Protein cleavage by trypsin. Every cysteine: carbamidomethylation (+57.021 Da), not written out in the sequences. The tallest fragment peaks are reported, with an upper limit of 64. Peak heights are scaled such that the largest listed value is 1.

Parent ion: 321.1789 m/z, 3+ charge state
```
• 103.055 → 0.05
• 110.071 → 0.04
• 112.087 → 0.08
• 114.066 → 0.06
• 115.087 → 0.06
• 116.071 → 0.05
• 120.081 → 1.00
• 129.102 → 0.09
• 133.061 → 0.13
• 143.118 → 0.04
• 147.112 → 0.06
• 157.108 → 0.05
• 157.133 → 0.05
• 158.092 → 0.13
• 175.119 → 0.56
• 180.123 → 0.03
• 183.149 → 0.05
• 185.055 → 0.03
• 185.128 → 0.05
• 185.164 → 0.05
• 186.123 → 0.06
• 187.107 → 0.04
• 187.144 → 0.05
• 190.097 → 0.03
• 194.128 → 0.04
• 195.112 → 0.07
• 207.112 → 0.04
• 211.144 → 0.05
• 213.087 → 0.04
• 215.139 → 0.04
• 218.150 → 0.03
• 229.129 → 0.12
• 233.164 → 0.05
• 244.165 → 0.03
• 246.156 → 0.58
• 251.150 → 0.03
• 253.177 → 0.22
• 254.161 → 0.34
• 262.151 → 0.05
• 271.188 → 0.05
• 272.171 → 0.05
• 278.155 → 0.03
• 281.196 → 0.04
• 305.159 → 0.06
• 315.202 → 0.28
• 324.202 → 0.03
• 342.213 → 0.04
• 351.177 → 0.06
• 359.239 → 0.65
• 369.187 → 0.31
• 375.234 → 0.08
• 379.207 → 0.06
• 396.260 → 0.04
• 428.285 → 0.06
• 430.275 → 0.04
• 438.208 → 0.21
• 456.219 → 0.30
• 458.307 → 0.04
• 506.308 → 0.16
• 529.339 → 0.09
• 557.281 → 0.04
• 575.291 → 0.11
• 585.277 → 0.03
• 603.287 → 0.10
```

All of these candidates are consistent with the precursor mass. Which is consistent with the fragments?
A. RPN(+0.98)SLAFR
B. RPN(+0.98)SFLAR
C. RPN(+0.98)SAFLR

The answer is RPN(+0.98)SFLAR, option B.

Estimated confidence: almost certain, 99%
Peak annotations: 112.087 (imm. R-17); 120.081 (imm. F); 157.108 (y1-18); 157.133 (int. LA-28); 158.092 (y1-17); 175.119 (y1); 180.123 (y3^2+); 185.128 (int. LA); 213.087 (int. PN(+0.98)); 229.129 (y2-17); 246.156 (y2); 254.161 (b2); 342.213 (y3-17); 351.177 (b3-18); 359.239 (y3); 369.187 (b3); 438.208 (b4-18); 456.219 (b4); 506.308 (y4); 575.291 (a5); 585.277 (b5-18); 603.287 (b5)